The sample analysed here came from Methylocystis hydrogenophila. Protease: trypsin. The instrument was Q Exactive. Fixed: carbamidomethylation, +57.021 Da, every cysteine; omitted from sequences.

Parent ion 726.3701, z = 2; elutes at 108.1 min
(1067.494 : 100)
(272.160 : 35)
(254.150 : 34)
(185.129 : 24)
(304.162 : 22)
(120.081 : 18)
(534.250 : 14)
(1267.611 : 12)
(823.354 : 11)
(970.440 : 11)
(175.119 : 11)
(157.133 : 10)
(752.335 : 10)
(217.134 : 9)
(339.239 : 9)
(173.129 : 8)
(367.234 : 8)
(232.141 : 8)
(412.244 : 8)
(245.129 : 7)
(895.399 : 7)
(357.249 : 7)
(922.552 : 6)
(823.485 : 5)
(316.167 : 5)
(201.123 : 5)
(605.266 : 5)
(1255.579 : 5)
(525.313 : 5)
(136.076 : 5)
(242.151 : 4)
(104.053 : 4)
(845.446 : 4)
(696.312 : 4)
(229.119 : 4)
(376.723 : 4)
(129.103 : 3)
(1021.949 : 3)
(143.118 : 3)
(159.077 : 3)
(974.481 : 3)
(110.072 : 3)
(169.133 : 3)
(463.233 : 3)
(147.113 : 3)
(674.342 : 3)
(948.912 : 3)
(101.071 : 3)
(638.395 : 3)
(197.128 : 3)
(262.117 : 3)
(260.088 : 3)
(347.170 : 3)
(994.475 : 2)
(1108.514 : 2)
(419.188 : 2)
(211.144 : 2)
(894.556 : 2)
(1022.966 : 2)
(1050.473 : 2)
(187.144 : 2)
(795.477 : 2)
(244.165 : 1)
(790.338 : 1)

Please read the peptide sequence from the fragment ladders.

Neutral precursor mass: 1450.726 Da, from m/z 726.3701 at charge 2+.

With water plus a proton (19.018) as the starting point, the y ladder from the C-terminus reads:
y1 175.119: +156.101 = R
y2 304.162: +129.043 = E
y3 419.188: +115.026 = D
y4 605.266: +186.078 = W
y5 752.335: +147.069 = F
y7 970.440: +218.105 = a gap, perhaps A + F
y8 1067.494: +97.054 = P
y10 1267.611: +200.117 = a gap, perhaps L/I + S, or T + V
Delta (MH+ - last y): 184.12 = a gap, perhaps A + L/I

b-ion ladder, read starting at the N-terminus, from a single proton (1.007):
b2 185.129: +184.122 = a gap, perhaps A + L/I
b3 272.160: +87.031 = S

b 272.160 plus y 1067.494 differs from the neutral mass plus two protons by 113.09 = L/I

Sequence with mass gaps: {184.122}SLP{218.105}FWDER. I and L are not distinguished.

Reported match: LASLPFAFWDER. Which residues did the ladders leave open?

LA accounts for the 184.122 gap (calc. 184.121).
FA accounts for the 218.105 gap (calc. 218.106).
Whole peptide: calculated 1450.725 Da, measured 1450.726.

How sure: 0.99
Assigned peaks: F immonium = 120.081, a2 = 157.133, int. AS = 159.077, int. SL-CO = 173.129, y1 = 175.119, b2 = 185.129, int. SL = 201.123, int. LP = 211.144, int. PF-CO = 217.134, a3 = 244.165, int. PF = 245.129, b3-H2O = 254.150, b3 = 272.160, y2 = 304.162, int. PFA = 316.167, b4-H2O = 367.234, y3 = 419.188, int. PFAF = 463.233, y8^2 = 534.250, y4 = 605.266, y5 = 752.335, y7 = 970.440, y8-NH3 = 1050.473, y8 = 1067.494, y10 = 1267.611